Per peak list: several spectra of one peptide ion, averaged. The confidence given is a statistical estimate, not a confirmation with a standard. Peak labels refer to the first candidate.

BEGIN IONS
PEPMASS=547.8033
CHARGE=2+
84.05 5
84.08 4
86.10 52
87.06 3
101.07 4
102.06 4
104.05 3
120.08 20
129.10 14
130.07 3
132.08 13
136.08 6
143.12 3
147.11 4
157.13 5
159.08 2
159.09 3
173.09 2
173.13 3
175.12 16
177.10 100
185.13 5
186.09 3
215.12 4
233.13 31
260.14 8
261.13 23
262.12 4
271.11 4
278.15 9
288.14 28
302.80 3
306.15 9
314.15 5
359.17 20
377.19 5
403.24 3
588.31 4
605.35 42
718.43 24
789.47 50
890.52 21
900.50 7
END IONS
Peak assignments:
L/I immonium: 86.10
F immonium: 120.08
Y immonium: 136.08
internal AL-CO: 157.13
internal TA: 173.09
y1: 175.12
a1: 177.10
internal AL: 185.13
internal PY-CO: 233.13
internal PY: 261.13
internal PY isotope: 262.12
a2: 278.15
b2-H2O: 288.14
b2: 306.15
b3-H2O: 359.17
b3: 377.19
y5-NH3: 588.31
y5: 605.35
y6: 718.43
y7: 789.47
y8: 890.52
Proposed peptide: (+57.02)-FTALGPYIR - 0.99
Mods: carbamidomethylation on the N-terminus
Formula: C52H79N13O13
Monoisotopic mass: 1093.5920 Da
Explained intensity: 82%
Backbone bonds with an ion: 5 of 8
Source protein: Sigma factor-binding protein Crl (crl, P24251)
Order taken from the database: G5-I8

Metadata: Species sampled: Escherichia coli. How were the ions fragmented? By HCD.